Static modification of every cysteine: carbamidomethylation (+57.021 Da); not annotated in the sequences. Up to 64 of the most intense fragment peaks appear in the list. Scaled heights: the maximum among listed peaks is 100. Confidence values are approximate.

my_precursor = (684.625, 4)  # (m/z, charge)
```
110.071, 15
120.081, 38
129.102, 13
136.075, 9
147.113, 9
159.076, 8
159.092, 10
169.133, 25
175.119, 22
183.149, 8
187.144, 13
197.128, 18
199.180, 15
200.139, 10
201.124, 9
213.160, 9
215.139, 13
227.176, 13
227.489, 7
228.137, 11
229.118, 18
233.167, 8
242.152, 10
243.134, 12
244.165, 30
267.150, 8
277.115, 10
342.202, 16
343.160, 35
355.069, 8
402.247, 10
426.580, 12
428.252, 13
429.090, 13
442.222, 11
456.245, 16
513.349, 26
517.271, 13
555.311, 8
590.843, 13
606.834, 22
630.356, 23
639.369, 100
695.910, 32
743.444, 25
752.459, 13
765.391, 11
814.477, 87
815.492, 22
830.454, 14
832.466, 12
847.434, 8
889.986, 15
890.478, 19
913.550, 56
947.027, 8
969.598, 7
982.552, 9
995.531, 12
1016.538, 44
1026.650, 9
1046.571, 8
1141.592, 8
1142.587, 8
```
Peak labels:
y1 175.12
y4 513.35
y10++ 590.84
y11++ 639.37
y11+++ 426.58
y12++ 695.91
y13++ 752.46
y14++ 832.47
y14+++ 555.31
y15++ 889.99
y18++ 1046.57
b2 159.08
y11-H2O++ 630.36
y13-H2O++ 743.44
b19-NH3++ 995.53
Rank 1: ASGTTLLEALDCILPPTRPTDKPLR
Confidence: strong
Other possibilities: none close
Modifications: only the fixed ones; Explained intensity: 29%; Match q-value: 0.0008; Measured neutral mass: 2734.471 Da; Termini: one end was not made by the enzyme

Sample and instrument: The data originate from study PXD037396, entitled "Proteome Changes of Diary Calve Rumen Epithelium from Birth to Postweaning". Sample species: Bos taurus. Experimental condition: strain: Holstein; material: rumen epithelium. Proteins were subjected to digestion with trypsin. Acquisition: HCD on Q Exactive HF.